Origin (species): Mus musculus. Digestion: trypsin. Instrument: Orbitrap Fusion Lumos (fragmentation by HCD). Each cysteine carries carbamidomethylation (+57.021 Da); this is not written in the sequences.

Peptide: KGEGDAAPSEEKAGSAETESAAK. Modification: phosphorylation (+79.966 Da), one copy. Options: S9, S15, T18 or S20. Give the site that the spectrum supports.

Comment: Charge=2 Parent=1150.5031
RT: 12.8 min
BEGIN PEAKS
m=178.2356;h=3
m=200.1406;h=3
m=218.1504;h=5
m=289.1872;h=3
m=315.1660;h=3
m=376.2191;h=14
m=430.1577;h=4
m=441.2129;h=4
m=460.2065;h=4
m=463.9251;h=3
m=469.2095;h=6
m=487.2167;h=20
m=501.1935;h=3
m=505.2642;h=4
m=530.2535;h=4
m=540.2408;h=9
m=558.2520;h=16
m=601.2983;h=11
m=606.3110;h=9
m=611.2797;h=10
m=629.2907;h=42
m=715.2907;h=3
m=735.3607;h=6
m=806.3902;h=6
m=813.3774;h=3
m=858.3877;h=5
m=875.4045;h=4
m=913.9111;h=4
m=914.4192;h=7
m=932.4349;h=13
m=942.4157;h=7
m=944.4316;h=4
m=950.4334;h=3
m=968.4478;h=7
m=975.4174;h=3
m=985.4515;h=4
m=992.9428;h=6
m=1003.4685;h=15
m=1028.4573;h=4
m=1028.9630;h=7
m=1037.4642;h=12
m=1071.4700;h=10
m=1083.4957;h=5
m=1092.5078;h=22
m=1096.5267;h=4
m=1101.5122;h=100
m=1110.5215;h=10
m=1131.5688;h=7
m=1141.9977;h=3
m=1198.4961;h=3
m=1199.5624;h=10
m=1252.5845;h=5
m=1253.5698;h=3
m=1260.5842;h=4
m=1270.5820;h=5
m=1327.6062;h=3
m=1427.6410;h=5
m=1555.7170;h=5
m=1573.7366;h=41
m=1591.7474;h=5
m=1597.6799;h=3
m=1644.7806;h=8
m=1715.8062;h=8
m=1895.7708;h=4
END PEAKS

The ions y6 at 606.3110, y7 at 735.3607 and y8 at 806.3902 fit S15 and not T18. S15 accounts for y4 at 376.2191, y6 at 606.3110 and y8 at 806.3902, which S20 cannot do. The observation of b10 at 942.4157, b11 at 1071.4700 and b12 at 1199.5624 is consistent with S15 and inconsistent with S9. So it is S15: KGEGDAAPSEEKAGS[+79.9663]AETESAAK.

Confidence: secure
Ion assignments: 218.1504 is y2, 289.1872 is y3, 376.2191 is y4, 505.2642 is y5, 606.3110 is y6, 735.3607 is y7, 806.3902 is y8, 315.1660 is b3, 487.2167 is b5, 558.2520 is b6, 629.2907 is b7, 813.3774 is b9, 942.4157 is b10, 1071.4700 is b11, 1199.5624 is b12, 1270.5820 is b13, 1327.6062 is b14, 200.1406 is y2-H2O, 875.4045 is y9-H3PO4, 932.4349 is y10-H3PO4, 1003.4685 is y11-H3PO4, 1131.5688 is y12-H3PO4, 1573.7366 is y16-H3PO4, 1644.7806 is y17-H3PO4, 1715.8062 is y18-H3PO4, 944.4316 is y20-H3PO4++, 1037.4642 is y22-H3PO4++, 469.2095 is b5-H2O, 540.2408 is b6-H2O, 611.2797 is b7-H2O, 1252.5845 is b13-H2O, 1253.5698 is b13-NH3, 913.9111 is b19-H3PO4++, 992.9428 is b21-H3PO4++, 1028.4573 is b22-H3PO4++, 601.2983 is a7, 914.4192 is a10, 1101.5122 is prec-H3PO4++, 1141.9977 is prec-NH3++, 1028.9630 is b22-H3PO4++ 13C